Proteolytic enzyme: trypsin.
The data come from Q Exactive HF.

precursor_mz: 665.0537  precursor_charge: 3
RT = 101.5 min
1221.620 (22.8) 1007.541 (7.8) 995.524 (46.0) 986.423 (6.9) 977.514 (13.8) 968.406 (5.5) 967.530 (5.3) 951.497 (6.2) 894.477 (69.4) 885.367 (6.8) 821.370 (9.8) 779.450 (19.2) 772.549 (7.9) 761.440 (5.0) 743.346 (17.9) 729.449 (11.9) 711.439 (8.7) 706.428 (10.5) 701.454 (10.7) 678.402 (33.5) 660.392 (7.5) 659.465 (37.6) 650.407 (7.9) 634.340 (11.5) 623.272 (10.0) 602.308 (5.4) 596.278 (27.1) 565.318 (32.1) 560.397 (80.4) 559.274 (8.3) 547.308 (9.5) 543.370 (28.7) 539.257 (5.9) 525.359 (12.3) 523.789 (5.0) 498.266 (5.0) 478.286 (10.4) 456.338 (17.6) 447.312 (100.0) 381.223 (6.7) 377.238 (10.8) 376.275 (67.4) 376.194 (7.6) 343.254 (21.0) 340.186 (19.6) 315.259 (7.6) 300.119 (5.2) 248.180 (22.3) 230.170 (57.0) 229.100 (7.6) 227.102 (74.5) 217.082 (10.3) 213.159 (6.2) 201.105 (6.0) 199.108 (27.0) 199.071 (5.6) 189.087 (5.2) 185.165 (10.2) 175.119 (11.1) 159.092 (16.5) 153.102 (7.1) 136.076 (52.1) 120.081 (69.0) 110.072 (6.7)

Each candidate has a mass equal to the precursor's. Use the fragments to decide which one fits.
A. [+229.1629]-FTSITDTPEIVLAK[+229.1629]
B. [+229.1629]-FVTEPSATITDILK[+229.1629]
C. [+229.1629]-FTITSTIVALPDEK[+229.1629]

Answer: A ([+229.1629]-FTSITDTPEIVLAK[+229.1629]).

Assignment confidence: very strong
Ions assigned:
m/z 120.081: imm F
m/z 185.165: internal-IV-CO
m/z 189.087: internal-TS
m/z 199.071: internal-TD-H2O
m/z 199.108: internal-TP
m/z 213.159: internal-IV
m/z 217.082: internal-TD
m/z 227.102: internal-PE
m/z 230.170: tag ion
m/z 340.186: internal-PEI
m/z 376.275: y1
m/z 377.238: b1
m/z 447.312: y2
m/z 478.286: b2
m/z 543.370: y3-NH3
m/z 547.308: b3-H2O
m/z 560.397: y3
m/z 565.318: b3
m/z 650.407: a4
m/z 659.465: y4
m/z 660.392: b4-H2O
m/z 678.402: b4
m/z 761.440: b5-H2O
m/z 772.549: y5
m/z 779.450: b5
m/z 894.477: b6
m/z 967.530: a7
m/z 977.514: b7-H2O
m/z 995.524: b7
m/z 1221.620: b9
Probable second peptide in the scan: [+229.1629]-LISWYDNEFGYSNR (3+, m/z 664.99): y1 175.119, y3 376.194, b2 456.338, y4 539.257, y5 596.278, b4 729.449, y6 743.346, b6 1007.541